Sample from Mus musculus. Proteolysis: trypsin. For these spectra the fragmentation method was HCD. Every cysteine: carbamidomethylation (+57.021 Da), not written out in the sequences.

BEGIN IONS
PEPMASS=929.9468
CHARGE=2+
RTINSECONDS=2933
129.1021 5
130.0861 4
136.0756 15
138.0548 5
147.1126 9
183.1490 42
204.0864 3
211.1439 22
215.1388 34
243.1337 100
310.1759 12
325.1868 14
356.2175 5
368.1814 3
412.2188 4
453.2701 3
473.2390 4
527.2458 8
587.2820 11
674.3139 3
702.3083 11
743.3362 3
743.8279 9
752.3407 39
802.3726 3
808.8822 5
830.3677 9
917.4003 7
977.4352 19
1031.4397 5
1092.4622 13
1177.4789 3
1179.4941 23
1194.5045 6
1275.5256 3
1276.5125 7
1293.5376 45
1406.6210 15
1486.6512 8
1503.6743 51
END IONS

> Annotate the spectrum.
243.1337 [b(2)]; 1503.6743 [y(12)]; 1293.5376 [y(10)]; 183.1490 [internal-IP-CO]; 752.3407 [y(12)++]; 215.1388 [a(2)]; 1179.4941 [y(9)]; 211.1439 [internal-IP]; 977.4352 [y(7)]; 1406.6210 [y(11)]; 136.0756 [Imm-Y]; 325.1868 [internal-PLN]; 1092.4622 [y(8)]; 310.1759 [y(2)]; 587.2820 [y(4)]; 702.3083 [y(5)]; 830.3677 [y(6)]; 147.1126 [y(1)]; 743.8279 [y(12)-NH3++]; 527.2458 [internal-PLNSD]; 1486.6512 [y(12)-NH3]; 1276.5125 [y(10)-NH3]; 129.1021 [y(1)-H2O]; 808.8822 [y(13)++]; 356.2175 [b(3)]; 473.2390 [y(3)]; 130.0861 [y(1)-NH3]; 412.2188 [internal-PLNS]; 453.2701 [b(4)]; 743.3362 [y(12)-H2O++]; 674.3139 [internal-PLNSDF]; 1275.5256 [y(10)-H2O]

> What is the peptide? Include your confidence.
- LEIPLNSDFQDNYYK	almost certain

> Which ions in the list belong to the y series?
y1, y2, y3, y4, y5, y6, y7, y8, y9, y10, y11, y12 and y13.